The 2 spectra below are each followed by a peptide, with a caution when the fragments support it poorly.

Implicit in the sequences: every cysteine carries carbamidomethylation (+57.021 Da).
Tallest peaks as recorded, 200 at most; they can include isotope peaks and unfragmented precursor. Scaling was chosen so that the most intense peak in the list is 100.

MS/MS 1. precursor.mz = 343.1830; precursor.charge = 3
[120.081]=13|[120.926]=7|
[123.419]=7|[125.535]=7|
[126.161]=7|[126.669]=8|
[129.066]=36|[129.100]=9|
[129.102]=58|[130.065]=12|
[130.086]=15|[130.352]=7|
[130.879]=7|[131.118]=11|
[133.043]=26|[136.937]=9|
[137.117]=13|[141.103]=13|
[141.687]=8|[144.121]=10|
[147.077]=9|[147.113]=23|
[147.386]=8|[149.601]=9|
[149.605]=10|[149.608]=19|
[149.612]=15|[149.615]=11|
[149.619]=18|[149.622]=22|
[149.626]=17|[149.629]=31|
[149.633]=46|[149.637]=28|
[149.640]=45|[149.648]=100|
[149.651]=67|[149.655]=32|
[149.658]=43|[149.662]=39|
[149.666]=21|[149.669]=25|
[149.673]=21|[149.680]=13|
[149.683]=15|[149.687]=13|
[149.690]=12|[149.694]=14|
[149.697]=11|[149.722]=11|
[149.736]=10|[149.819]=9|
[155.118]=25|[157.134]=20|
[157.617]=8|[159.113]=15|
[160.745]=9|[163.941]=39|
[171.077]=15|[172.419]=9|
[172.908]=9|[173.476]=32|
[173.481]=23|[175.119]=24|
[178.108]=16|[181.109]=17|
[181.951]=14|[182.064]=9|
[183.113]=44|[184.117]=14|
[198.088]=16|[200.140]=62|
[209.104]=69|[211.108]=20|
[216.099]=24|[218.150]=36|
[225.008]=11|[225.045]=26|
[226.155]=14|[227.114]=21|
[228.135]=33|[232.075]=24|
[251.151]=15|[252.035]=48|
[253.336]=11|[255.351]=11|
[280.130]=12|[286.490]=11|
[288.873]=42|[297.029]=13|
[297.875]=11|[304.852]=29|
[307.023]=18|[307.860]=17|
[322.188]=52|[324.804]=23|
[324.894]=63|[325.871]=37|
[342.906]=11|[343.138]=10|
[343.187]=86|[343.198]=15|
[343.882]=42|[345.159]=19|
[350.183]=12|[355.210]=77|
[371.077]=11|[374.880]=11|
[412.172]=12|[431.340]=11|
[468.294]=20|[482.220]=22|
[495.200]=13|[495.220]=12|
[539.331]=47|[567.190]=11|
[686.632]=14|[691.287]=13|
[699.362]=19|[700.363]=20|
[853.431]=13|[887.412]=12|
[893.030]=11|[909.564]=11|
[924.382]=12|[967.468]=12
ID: TNLCAIHAK
Probability correct: 90%
Could also be: none
Peak identities: y1-H2O at 129.102 | y1-NH3 at 130.086 | immonium C(cam) at 133.043 | y1 at 147.113 | y3(2+) at 178.108 | b2-H2O at 198.088 | y2-H2O at 200.140 | b2 at 216.099 | y2 at 218.150 | parent(3+) at 343.187 | y6(2+) at 350.183 | y3 at 355.210 | y4 at 468.294 | y5 at 539.331 | y6 at 699.362

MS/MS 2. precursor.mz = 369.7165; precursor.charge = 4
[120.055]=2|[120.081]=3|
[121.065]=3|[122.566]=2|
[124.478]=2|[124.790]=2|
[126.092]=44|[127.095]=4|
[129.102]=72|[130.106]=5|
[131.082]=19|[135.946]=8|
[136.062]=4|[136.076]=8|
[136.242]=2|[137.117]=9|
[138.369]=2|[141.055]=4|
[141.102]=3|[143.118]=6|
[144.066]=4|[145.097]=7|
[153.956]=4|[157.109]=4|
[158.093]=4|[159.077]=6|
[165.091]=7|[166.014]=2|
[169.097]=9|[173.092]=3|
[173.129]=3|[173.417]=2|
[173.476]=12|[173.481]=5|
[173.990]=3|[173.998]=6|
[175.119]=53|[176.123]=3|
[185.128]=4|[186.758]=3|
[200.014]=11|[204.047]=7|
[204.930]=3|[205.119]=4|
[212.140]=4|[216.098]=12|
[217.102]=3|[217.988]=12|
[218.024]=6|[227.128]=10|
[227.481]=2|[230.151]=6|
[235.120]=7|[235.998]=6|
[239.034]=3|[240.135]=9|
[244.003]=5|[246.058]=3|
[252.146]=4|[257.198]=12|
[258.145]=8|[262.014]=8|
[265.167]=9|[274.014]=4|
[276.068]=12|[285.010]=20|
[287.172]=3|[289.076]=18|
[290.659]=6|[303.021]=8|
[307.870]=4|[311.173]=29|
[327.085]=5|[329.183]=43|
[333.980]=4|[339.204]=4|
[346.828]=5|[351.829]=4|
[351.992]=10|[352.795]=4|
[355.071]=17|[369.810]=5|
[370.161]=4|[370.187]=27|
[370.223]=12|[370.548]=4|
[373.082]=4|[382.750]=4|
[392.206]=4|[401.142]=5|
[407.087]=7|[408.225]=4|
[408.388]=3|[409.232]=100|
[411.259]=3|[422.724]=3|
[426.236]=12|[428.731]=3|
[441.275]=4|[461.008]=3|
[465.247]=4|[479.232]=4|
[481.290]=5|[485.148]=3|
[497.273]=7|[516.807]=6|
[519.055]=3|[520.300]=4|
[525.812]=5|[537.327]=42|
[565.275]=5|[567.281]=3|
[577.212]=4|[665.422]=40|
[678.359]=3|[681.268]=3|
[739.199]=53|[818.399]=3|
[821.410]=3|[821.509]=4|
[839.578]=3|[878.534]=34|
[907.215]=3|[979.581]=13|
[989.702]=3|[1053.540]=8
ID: [Acetyl]-KSAPATGGVKKPHR
Probability correct: 45%
Could also be: K[Acetyl]SAPATGGVKKPHR [5%]; none of these [50%]
Peak identities (first sequence): b2-NH3(2+) at 121.065 | int(SA-CO) at 131.082 | int(AP-CO) at 141.102 | a1 at 143.118 | int(AT-CO) at 145.097 | y1-H2O at 157.109 | y1-NH3 at 158.093 | int(SA) at 159.077 | int(AP) at 169.097 | int(AT) at 173.092 | y1 at 175.119 | y1 M+1 at 176.123 | y3(2+) at 205.119 | int(TGG) at 216.098 | int(TGG) M+1 at 217.102 | a2 at 230.151 | int(PH) at 235.120 | b2-H2O at 240.135 | int(KK) at 257.198 | b2 at 258.145 | b6-H2O(2+) at 290.659 | b3-H2O at 311.173 | b3 at 329.183 | y6(2+) at 382.750 | y3-NH3 at 392.206 | b4-H2O at 408.225 | y3 at 409.232 | y7(2+) at 411.259 | b4 at 426.236 | y9-H2O(2+) at 481.290 | b5 at 497.273 | y10-H2O(2+) at 516.807 | y4-NH3 at 520.300 | y10(2+) at 525.812 | y4 at 537.327 | y5 at 665.422 | y7 at 821.509 | y8 at 878.534 | y9 at 979.581

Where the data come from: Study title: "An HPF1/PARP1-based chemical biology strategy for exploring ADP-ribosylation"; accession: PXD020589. Sample source (organism): Homo sapiens. The study develops a chemoenzymatic method, based on the HPF1/PARP1 serine ADP-ribosylation writer complex, to make site-specifically ADP-ribosylated peptides and uses them to raise antibodies against mono-ADP-ribosylation. The antibodies and SILAC proteomics with or without PARG treatment are used to map mono- and poly-ADP-ribosylation sites on histones, PARP1 and U2OS cell proteins after DNA damage. The proteins were cleaved with trypsin. The peak lists were processed by MaxQuant, which moves fragments of known charge to their 1+ m/z.